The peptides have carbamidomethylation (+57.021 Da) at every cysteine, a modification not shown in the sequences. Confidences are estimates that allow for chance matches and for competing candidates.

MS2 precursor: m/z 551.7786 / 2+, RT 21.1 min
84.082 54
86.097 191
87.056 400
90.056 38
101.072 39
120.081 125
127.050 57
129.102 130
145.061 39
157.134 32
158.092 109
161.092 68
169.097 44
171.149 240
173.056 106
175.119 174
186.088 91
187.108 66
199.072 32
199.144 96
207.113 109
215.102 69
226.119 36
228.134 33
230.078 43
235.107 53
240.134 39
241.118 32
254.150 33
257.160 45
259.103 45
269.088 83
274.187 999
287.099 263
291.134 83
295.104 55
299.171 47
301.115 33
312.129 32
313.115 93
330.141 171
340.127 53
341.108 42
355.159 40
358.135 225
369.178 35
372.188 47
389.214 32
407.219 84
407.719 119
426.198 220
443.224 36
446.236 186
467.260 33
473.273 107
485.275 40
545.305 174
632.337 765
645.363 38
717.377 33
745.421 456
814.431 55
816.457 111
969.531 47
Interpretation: GDNALSVGDVR (99%)
Modifications: none; Calculated monoisotopic mass: 1101.5415 Da; Precursor error: +1.1 ppm; Explained intensity: 68%; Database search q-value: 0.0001; Organism: Myxococcus xanthus; Order not shown by the fragments: G1-D2
Explained peaks:
y2	274.187
y6	632.337
y7	745.421
imm(N)	87.056
b3	287.099
b4	358.135
imm(L/I)	86.097
y4	446.236
y1	175.119
y5	545.305
a4	330.141
y8	816.457
y1-NH3	158.092
b2	173.056
int(NA)	186.088
b3-H2O	269.088
int(DV)	215.102
int(SV)	187.108
b4-H2O	340.127
int(NAL)	299.171
y3-NH3	372.188
a3	259.103
y2-NH3	257.160
int(SV-H2O)	169.097
int(DN)	230.078
b4-NH3	341.108
a2	145.061
int(DNA)	301.115
y3	389.214

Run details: The sample is from Myxococcus xanthus DK 1622. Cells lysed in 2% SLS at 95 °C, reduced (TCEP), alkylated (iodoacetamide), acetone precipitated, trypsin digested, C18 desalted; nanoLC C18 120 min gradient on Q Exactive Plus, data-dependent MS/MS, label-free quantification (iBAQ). Recorded for this sample: strain: DK1622 derivative. The protein sample was treated with trypsin for digestion.